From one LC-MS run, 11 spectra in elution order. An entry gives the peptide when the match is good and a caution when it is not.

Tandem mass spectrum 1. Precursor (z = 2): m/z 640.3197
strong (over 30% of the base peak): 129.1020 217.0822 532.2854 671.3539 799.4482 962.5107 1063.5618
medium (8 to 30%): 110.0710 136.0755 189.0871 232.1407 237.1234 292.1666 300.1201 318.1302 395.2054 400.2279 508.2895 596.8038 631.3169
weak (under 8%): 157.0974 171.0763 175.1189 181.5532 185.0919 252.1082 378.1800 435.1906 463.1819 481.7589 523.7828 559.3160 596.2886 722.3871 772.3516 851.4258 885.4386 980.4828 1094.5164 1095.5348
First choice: SETYKYLYGR
P(correct): 0.99
Lower-ranked matches: nothing close
Modified residues: none; Backbone bonds with an ion: 9 of 9; Source protein: Ras suppressor protein 1 (RSU1, Q15404)
Ions assigned: 136.0755 Imm-Y; 175.1189 y1; 189.0871 a2; 217.0822 b2; 232.1407 y2; 292.1666 int. YK; 300.1201 b3-H2O; 318.1302 b3; 378.1800 y3-NH3; 395.2054 y3; 400.2279 y6^2; 463.1819 b4-H2O; 481.7589 y7^2; 508.2895 y4; 532.2854 y8^2; 596.8038 y9^2; 631.3169 prec-H2O^2; 671.3539 y5; 772.3516 b6; 799.4482 y6; 885.4386 b7; 962.5107 y7; 1063.5618 y8

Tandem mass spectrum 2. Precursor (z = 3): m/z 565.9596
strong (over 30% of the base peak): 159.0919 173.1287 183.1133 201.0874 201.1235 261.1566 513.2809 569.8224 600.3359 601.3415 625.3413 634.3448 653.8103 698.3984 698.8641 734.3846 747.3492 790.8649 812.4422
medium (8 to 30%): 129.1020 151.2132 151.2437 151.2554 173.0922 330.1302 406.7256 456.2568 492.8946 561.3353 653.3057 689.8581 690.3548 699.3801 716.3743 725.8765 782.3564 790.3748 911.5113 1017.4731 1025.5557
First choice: EVAEELNVNHSTVVR
P(correct): 0.99
Lower-ranked matches: nothing close
Modified residues: none; Backbone bonds with an ion: 9 of 14; Source protein: Histone-lysine N-methyltransferase SETMAR (SETMAR, Q53H47)
Ions assigned: 173.0922 int. AE-CO; 201.0874 int. AE; 201.1235 a2; 330.1302 int. AEE; 406.7256 y7^2; 456.2568 y8^2; 513.2809 y9^2; 561.3353 y5; 569.8224 y10^2; 625.3413 y11-H2O^2; 634.3448 y11^2; 689.8581 y12-H2O^2; 690.3548 y12-NH3^2; 698.3984 y6; 698.8641 y12^2; 725.8765 y13-NH3^2; 734.3846 y13^2; 812.4422 y7; 911.5113 y8; 1025.5557 y9

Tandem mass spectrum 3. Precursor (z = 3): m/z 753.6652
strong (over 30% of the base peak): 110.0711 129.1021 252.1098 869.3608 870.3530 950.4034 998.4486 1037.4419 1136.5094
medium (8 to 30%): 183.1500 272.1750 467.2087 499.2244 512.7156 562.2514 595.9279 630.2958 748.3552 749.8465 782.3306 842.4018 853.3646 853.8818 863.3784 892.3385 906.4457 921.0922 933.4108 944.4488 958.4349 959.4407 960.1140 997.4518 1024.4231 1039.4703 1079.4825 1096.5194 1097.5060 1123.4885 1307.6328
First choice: LPQDHADSC(+57.02)VVSSDDEELSR
P(correct): 0.90
Lower-ranked matches: nothing close
Modified residues: carbamidomethylation on C9; Backbone bonds with an ion: 6 of 19; Source protein: E3 ubiquitin-protein ligase RNF4 (RNF4, P78317)
Ions assigned: 110.0711 Imm-H; 183.1500 a2; 512.7156 b9^2; 562.2514 b10^2; 748.3552 y6; 863.3784 y7; 869.3608 b16-H2O^2; 950.4034 y8; 1024.4231 b9; 1037.4419 y9; 1123.4885 b10; 1136.5094 y10

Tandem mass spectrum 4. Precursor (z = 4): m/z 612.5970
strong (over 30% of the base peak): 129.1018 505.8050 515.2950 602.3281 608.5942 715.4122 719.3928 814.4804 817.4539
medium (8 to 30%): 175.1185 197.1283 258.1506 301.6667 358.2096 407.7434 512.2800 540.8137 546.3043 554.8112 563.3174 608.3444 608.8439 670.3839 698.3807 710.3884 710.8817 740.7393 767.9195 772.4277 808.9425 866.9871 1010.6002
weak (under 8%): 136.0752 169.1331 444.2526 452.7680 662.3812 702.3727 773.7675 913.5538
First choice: AGLLMALARLC(+57.02)FLLGRLC(+57.02)SRR
P(correct): 0.90
Lower-ranked matches: nothing close
Modified residues: carbamidomethylation on C11 and carbamidomethylation on C18; Backbone bonds with an ion: 6 of 20; Source protein: SH3 domain and tetratricopeptide repeat-containing protein 1 (SH3TC1, Q8TE82)
Ions assigned: 175.1185 y1; 358.2096 int. LLM; 505.8050 b10^2; 608.3444 prec-NH3^4; 608.5942 prec-NH3^4 M+1; 608.8439 prec-NH3^4 M+2; 670.3839 b7; 698.3807 y17^3; 710.3884 y11-H2O^2; 710.8817 y11-NH3^2; 719.3928 y11^2; 772.4277 b14^2; 773.7675 y19^3; 1010.6002 b10

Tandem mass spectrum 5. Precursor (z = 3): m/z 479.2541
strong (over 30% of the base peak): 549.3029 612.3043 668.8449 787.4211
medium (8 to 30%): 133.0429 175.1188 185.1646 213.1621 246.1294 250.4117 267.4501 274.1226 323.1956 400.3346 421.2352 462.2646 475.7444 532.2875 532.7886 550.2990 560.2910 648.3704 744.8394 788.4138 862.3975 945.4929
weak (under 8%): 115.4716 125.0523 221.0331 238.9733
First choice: VLC(+57.02)LAGFRQSER
P(correct): 0.90
Lower-ranked matches: nothing close
Modified residues: carbamidomethylation on C3; Backbone bonds with an ion: 5 of 11; Source protein: Esterase OVCA2 (OVCA2, Q8WZ82)
Ions assigned: 133.0429 Imm-C(cam); 175.1188 y1; 185.1646 a2; 213.1621 b2; 246.1294 int. LC(+57.02)-CO; 274.1226 int. LC(+57.02); 475.7444 y8^2; 532.2875 y9^2; 532.7886 y9^2 M+1; 612.3043 y10^2; 668.8449 y11^2

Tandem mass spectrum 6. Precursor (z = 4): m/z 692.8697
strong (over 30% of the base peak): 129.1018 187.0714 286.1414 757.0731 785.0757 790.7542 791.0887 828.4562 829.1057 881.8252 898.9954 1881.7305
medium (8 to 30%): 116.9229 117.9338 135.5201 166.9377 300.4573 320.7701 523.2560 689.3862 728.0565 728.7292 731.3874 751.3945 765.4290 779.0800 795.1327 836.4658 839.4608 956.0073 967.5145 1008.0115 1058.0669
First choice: DAVITSNGTLPDKYKYIQTLRESR
P(correct): 0.90
Lower-ranked matches: nothing close
Modified residues: none; Backbone bonds with an ion: 6 of 23; Source protein: Alpha-aminoadipic semialdehyde synthase, mitochondrial (AASS, Q9UDR5)
Ions assigned: 187.0714 b2; 286.1414 b3; 728.0565 y18^3; 757.0731 y19^3; 790.7542 y20^3; 791.0887 y20^3 M+1; 828.4562 y21^3; 898.9954 y14^2

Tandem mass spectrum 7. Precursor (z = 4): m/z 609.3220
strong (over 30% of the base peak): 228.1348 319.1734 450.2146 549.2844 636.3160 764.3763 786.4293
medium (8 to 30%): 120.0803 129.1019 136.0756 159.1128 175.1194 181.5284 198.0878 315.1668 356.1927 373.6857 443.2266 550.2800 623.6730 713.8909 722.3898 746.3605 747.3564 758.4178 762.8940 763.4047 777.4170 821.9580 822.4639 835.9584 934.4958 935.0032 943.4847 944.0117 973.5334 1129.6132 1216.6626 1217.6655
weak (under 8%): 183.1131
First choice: GAVQSGVDKTKSVVTGGVQSVMGSR
P(correct): 0.90
Lower-ranked matches: nothing close
Modified residues: none; Backbone bonds with an ion: 11 of 24; Source protein: Perilipin-3 (PLIN3, O60664)
Ions assigned: 175.1194 y1; 228.1348 b3; 315.1668 int. VQS; 319.1734 y3; 356.1927 b4; 373.6857 y7-H2O^2; 443.2266 b5; 450.2146 y4; 549.2844 y5; 636.3160 y6; 746.3605 y7-H2O; 747.3564 y7-NH3; 764.3763 y7; 777.4170 b17-H2O^2; 786.4293 b17^2; 835.9584 b18^2; 934.4958 b20-H2O^2; 935.0032 b20-H2O^2 M+1; 943.4847 b10

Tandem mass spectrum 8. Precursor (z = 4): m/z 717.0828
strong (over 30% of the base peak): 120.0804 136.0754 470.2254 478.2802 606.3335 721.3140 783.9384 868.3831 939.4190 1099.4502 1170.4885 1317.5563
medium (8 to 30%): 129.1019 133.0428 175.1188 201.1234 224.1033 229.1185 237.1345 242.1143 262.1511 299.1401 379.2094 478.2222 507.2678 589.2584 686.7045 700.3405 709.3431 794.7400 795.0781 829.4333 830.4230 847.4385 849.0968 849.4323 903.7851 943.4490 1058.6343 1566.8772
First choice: VHAAVQPGSLDSESGIFAC(+57.02)AFDQSESR
P(correct): 0.99
Lower-ranked matches: nothing close
Modified residues: carbamidomethylation on C19; Backbone bonds with an ion: 14 of 26; Source protein: Pleiotropic regulator 1 (PLRG1, O43660)
Ions assigned: 120.0804 Imm-F; 133.0428 Imm-C(cam); 175.1188 y1; 201.1234 int. SL; 224.1033 int. PGS-H2O; 229.1185 int. LD; 237.1345 b2; 242.1143 int. PGS; 262.1511 y2; 379.2094 b4; 470.2254 int. PGSLD; 478.2222 y4; 478.2802 b5; 589.2584 y5-NH3; 606.3335 b6; 709.3431 b15-H2O^2; 721.3140 y6; 829.4333 b9-H2O; 830.4230 b9-NH3; 847.4385 b9; 868.3831 y7; 939.4190 y8; 1099.4502 y9; 1170.4885 y10; 1317.5563 y11

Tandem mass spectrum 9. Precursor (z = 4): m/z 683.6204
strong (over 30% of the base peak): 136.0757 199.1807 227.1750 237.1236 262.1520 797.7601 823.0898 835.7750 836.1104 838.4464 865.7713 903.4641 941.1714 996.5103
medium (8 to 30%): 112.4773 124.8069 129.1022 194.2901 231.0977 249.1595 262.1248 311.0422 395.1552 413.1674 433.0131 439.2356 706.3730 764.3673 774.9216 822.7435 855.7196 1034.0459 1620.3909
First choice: LLNPNIAKMKEDILYHFNLTTSR
P(correct): 0.60
Lower-ranked matches: anything else 0.40
Ions assigned: 136.0757 Imm-Y; 199.1807 a2; 227.1750 b2; 262.1520 y2; 439.2356 int. LNPN; 797.7601 y20^3; 835.7750 y21^3; 836.1104 y21^3 M+1; 838.4464 y7; 1034.0459 y17^2

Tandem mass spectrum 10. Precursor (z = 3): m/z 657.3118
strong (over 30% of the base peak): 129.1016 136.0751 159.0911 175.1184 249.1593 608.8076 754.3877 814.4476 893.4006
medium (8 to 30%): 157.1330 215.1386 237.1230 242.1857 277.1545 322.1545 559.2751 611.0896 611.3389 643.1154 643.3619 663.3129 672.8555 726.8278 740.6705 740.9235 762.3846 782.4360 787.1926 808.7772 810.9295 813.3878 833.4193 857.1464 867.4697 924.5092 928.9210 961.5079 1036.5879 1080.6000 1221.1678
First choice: LAC(+57.02)MEEFQKAVELMDR
P(correct): 0.99
Lower-ranked matches: nothing close
Modified residues: carbamidomethylation on C3; Backbone bonds with an ion: 8 of 15; Source protein: Cytoskeleton-associated protein 5 (CKAP5, Q14008)
Ions assigned: 157.1330 a2; 175.1184 y1; 663.3129 y5; 762.3846 y6; 813.3878 y13^2; 833.4193 y7; 893.4006 y14^2; 928.9210 y15^2; 961.5079 y8

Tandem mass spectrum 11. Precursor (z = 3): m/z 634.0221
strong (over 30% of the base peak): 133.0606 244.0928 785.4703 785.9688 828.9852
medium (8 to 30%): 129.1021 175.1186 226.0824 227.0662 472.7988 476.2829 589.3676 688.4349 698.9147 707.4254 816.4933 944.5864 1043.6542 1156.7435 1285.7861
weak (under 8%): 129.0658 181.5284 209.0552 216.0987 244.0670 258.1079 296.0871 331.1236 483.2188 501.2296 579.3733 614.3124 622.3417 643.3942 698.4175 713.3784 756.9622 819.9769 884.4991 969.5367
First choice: DQSGVQELVKQVLSTLR
P(correct): 0.99
Lower-ranked matches: nothing close
Modified residues: none; Backbone bonds with an ion: 13 of 16; Source protein: Armadillo repeat-containing protein 6 (ARMC6, Q6NXE6)
Ions assigned: 175.1186 y1; 216.0987 a2; 226.0824 b2-H2O; 227.0662 b2-NH3; 244.0928 b2; 258.1079 int. QE; 331.1236 b3; 472.7988 y8^2; 476.2829 y4; 589.3676 y5; 643.3942 y11^2; 688.4349 y6; 698.4175 y12-H2O^2; 698.9147 y12-NH3^2; 707.4254 y12^2; 756.9622 y13^2; 785.4703 y14^2; 785.9688 y14^2 M+1; 816.4933 y7; 819.9769 y15-H2O^2; 828.9852 y15^2; 884.4991 y16-NH3^2; 944.5864 y8; 1043.6542 y9; 1156.7435 y10; 1285.7861 y11

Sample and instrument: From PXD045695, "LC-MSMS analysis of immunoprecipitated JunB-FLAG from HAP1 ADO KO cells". Sample source (organism): Homo sapiens. The sample: strain: HAP1; material: cells; genotype: ADO knockout, transfected with JUNB-FLAG plasmid; health: chronic myelogenous leukemia derived cell line; treatment: non-targeting control siRNA; dose: 25 nM siRNA; medium: IMDM; extract: JUNB-FLAG immunoprecipitation (Flag-Trap), Arg-C digest. How were the spectra acquired? On Orbitrap Eclipse, using HCD.